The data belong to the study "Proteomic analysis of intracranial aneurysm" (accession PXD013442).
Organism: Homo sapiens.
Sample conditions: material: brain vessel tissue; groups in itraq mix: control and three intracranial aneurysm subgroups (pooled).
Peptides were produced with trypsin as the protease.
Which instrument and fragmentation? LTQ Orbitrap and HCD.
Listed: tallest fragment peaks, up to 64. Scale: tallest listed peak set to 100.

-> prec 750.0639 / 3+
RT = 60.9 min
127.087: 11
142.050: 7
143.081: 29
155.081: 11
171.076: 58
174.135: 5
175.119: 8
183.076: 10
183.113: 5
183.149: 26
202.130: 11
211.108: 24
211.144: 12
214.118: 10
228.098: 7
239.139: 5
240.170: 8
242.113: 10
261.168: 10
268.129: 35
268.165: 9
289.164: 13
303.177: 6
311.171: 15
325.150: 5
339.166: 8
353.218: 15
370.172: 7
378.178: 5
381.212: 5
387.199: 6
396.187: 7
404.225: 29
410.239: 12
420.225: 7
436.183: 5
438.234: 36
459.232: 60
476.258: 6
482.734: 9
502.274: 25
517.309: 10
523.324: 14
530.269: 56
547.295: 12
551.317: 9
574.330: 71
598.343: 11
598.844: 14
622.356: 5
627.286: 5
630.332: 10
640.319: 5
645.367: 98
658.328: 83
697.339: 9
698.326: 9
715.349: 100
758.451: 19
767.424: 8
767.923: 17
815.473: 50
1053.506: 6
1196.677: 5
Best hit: [iTRAQ4plex]-GSP[Oxidation]GAQGPP[Oxidation]GAP[Oxidation]GPLGIAGITGAR
How sure: 65%
Assigned peaks:
127.087 int GP-28
143.081 int P[Oxidation]G-28
155.081 int GP
171.076 int P[Oxidation]G
174.135 a_1
175.119 y_1
183.113 int PP[Oxidation]-28
183.149 int PL-28
202.130 b_1
211.108 int PP[Oxidation]
211.144 int PL
242.113 int P[Oxidation]GA
261.168 a_2
268.129 int GPP[Oxidation]
268.165 int GPL
289.164 b_2
303.177 y_3
325.150 int GPP[Oxidation]G
339.166 int PP[Oxidation]GA
370.172 int P[Oxidation]GAQ
381.212 int P[Oxidation]GPL
387.199 y_4-17
396.187 int QGPP[Oxidation]
404.225 y_4
438.234 int P[Oxidation]GPLG
459.232 b_4
502.274 a_5
517.309 y_5
530.269 b_5
551.317 int P[Oxidation]GPLGI
574.330 y_6
598.343 y_13^2+
598.844 y_13^2+ 13C
630.332 a_6
640.319 b_6-18
645.367 y_7
658.328 b_6
697.339 b_7-18
698.326 b_7-17
715.349 b_7
758.451 y_8
767.424 y_17^2+
815.473 y_9
1053.506 b_11